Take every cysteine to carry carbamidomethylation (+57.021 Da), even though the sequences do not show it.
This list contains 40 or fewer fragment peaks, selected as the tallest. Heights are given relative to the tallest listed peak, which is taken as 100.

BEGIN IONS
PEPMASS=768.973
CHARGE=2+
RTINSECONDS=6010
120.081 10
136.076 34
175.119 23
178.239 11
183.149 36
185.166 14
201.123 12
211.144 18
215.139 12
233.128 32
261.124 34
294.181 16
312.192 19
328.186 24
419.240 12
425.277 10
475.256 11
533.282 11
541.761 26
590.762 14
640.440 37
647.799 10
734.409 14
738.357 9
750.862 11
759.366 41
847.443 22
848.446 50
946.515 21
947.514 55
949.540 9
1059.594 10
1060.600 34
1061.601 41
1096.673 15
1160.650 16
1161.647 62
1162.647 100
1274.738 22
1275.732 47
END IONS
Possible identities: {"VIDIGTGAGIPGLILK": "60%"}
Precursor neutral mass: 1535.931 Da
Peak identities: a2 = 185.166 | b3 = 328.186 | y6 = 640.440 | y12 = 1096.673
Likely also present: YPITLVNSINPFR, charge 2, m/z 767.43; its peaks: y1 = 175.119 | b2 = 261.124 | y3 = 419.240 | b4 = 475.256 | y4 = 533.282 | y7 = 847.443 | y8 = 946.515 | y9 = 1059.594 | y10 = 1160.650

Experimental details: Origin (species): Moorella thermoacetica ATCC 39073. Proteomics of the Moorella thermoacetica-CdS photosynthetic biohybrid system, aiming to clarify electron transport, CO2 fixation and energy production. Sample conditions: strain: ATCC 39073. The peptides come from proteins digested with trypsin. How were the spectra acquired? On Orbitrap Fusion Lumos, using HCD.